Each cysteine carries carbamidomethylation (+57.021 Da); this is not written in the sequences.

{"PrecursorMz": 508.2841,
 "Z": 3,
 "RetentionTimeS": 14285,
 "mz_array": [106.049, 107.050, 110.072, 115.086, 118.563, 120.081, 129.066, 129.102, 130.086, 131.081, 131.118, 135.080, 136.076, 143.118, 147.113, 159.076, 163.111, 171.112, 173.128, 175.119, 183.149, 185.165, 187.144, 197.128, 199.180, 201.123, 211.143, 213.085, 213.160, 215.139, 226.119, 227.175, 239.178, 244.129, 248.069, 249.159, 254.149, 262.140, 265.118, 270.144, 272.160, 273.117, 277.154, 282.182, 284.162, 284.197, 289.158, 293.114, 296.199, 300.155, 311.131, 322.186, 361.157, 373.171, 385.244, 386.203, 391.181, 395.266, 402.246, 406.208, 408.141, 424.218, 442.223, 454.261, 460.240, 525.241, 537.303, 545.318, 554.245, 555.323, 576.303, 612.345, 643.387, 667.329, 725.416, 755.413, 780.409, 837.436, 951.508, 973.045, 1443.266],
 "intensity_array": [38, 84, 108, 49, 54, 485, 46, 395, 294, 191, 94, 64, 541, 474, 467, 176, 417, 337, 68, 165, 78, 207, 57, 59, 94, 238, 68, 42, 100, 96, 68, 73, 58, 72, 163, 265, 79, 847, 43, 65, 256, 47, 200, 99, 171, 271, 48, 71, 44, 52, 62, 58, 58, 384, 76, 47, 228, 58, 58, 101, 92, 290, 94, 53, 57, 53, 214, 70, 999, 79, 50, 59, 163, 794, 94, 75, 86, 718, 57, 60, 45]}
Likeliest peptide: TGLSTLLGILYEDK (prob. 99%)
Modifications: none; Molecular formula: C69H115N15O23; Error: +0.9 ppm; Share of listed intensity explained: 66%; Cleavages seen: 10 of 13; Precursor neutral mass: 1521.830 Da; Order taken from the database: T1-G2, S4-T5
Fragment assignments:
- y1-H2O, 129.10
- y1-NH3, 130.09
- a2, 131.08
- imm(Y), 136.08
- int. GL-CO, 143.12
- y1, 147.11
- b2, 159.08
- int. GL, 171.11
- int. LS-CO, 173.13
- int. TL-CO, 187.14
- int. TL-H2O, 197.13
- int. LL-CO, 199.18
- int. LS, 201.12
- int. TL, 215.14
- int. LL, 227.18
- y2-H2O, 244.13
- int. LY-CO, 249.16
- b3-H2O, 254.15
- y2, 262.14
- int. YE-CO, 265.12
- b3, 272.16
- int. LY, 277.15
- int. LLG, 284.20
- int. YE, 293.11
- y3-H2O, 373.17
- int. TLLG, 385.24
- y3, 391.18
- int. YED, 408.14
- b5, 460.24
- y4, 554.25
- y5, 667.33
- b8-H2O, 725.42
- y6, 780.41
- y7, 837.44

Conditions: Material from Homo sapiens was analysed. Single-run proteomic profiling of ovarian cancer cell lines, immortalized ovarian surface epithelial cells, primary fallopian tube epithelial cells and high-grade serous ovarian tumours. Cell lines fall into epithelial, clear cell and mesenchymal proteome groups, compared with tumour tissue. Proteins were proteolysed with trypsin. Fragmented by HCD.